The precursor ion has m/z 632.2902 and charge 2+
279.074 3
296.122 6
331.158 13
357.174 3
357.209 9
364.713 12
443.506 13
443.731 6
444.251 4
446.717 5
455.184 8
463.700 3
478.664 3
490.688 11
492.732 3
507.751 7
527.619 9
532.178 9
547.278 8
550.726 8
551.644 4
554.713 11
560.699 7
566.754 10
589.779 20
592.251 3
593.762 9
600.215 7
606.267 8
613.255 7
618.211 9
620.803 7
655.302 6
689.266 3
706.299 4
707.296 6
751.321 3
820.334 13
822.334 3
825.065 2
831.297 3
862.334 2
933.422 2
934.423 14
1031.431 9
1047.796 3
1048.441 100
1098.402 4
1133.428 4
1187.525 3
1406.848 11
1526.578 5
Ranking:
* SKDLNNC(cam)QER (confident)
Modified residues: carbamidomethylation on C7
Molecular formula: C48H82N18O20S
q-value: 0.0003
Residues whose order the peaks leave open: S1-K2, C7-R10
Identified fragments: b3 (331.16), b4 (444.25), y4 (592.25), b6-NH3 (655.30), y5-NH3 (689.27), y5 (706.30), y6 (820.33), y7 (933.42), y8-NH3 (1031.43), y8 (1048.44)

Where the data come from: enzyme=trypsin. Recorded on timsTOF Pro.